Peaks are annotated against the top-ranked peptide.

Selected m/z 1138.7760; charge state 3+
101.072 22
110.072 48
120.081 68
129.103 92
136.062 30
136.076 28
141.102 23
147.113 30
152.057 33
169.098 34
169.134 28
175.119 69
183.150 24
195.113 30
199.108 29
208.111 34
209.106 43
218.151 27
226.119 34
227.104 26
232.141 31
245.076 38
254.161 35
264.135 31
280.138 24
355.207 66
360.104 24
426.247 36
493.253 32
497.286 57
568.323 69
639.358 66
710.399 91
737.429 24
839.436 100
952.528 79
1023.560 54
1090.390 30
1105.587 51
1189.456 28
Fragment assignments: y1 147.113 | y2 218.151 | y3 355.207 | y4 426.247 | y5 497.286 | y6 568.323 | y7 639.358 | y8 710.399 | y9 839.436 | y10 952.528 | y11 1023.560 | b9 1090.390 | b10 1189.456 | y1-H2O 129.103 | b2-H2O 226.119 | b2-NH3 227.104 | int AH 209.106 | int DE 245.076 | int DED 360.104 | imm Q 101.072 | imm H 110.072
First choice: KDEDQDEDDVDMGDES[+79.9663]EDDEALEAAAAAHAK (strong, 90%)
Modifications: phosphorylation on S16; Elemental formula: C131H201N36O67PS; Share of listed intensity explained: 62%; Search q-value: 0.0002; Measured neutral mass: 3413.306 Da

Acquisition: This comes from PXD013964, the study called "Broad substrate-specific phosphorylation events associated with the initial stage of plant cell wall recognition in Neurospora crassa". Source species: Neurospora crassa. The sample: strain: FGSC 2489; genotype: wild type; medium: Vogel's salts, pre-grown on 2% sucrose; treatment: D-xylose; dose: 2 mM; time: 2 minute; extract: IMAC phosphopeptide enrichment. The peptides come from proteins digested with trypsin. Acquisition was done on Q Exactive.